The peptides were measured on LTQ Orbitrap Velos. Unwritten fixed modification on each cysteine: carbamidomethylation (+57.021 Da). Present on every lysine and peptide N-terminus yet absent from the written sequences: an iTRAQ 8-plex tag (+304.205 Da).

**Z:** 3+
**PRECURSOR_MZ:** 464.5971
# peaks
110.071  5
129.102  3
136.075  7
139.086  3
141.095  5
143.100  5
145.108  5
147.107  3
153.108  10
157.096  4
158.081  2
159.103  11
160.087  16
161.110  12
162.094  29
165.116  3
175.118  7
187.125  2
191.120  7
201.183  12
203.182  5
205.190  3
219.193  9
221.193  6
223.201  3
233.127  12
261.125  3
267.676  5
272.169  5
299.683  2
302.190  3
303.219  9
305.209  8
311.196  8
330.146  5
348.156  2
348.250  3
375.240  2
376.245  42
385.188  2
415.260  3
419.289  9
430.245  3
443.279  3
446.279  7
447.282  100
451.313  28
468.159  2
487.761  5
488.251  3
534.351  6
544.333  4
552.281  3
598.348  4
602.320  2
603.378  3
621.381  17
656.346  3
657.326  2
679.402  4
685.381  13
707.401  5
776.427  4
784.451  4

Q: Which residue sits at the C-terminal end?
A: It is lysine (K).

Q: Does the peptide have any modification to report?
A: Yes. Modification list: oxidation on M6.

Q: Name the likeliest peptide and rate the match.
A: AAPYSM(ox)K
Assignment confidence: high, 99%

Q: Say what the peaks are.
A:
* 136.08 = Y immonium
* 233.13 = internal PY-CO
* 261.13 = internal PY
* 267.68 = y2-CH4SO++
* 299.68 = y2++
* 305.21 = intact tag
* 330.15 = internal PYS-H2O
* 348.16 = internal PYS
* 348.25 = a1
* 376.25 = b1
* 419.29 = a2
* 447.28 = b2
* 451.31 = y1
* 534.35 = y2-CH4SO
* 544.33 = b3
* 598.35 = y2
* 621.38 = y3-CH4SO
* 679.40 = a4
* 685.38 = y3
* 707.40 = b4
* 776.43 = b5-H2O
* 784.45 = y4-CH4SO